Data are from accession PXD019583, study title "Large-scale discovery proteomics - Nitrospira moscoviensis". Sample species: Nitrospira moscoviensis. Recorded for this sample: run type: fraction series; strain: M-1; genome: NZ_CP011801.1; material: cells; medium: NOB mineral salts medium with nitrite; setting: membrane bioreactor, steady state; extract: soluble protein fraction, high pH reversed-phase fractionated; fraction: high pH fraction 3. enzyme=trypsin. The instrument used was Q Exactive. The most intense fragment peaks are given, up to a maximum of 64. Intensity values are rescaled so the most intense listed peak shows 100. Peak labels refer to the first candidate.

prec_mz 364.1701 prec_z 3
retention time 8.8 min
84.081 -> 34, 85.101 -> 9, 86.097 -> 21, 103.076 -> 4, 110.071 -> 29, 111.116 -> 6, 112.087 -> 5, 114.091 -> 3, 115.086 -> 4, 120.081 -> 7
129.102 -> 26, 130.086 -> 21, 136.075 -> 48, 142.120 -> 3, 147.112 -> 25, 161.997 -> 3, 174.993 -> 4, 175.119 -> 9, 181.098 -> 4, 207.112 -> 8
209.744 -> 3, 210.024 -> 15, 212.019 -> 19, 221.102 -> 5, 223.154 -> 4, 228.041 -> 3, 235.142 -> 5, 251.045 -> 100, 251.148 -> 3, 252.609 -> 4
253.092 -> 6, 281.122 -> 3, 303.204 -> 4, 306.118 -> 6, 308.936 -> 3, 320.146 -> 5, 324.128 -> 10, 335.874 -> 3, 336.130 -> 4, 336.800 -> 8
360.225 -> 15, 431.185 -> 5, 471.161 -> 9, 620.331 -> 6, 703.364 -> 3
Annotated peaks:
147.11	y1 +K
303.20	y3 +GV
360.23	y4 +G
620.33	y6 +PY
324.13	b3 +ADH
471.16	b4 +M[Oxidation]
129.10	y1-H2O
130.09	y1-NH3
306.12	b3-H2O
84.08	imm(K-NH3)
110.07	imm(H)
136.08	imm(Y)
First choice: ADHM[Oxidation]PYGGVK
Certainty: very strong
PTMs: oxidation on M4; Formula: C47H71N13O15S; Theoretical neutral mass: 1089.4913 Da; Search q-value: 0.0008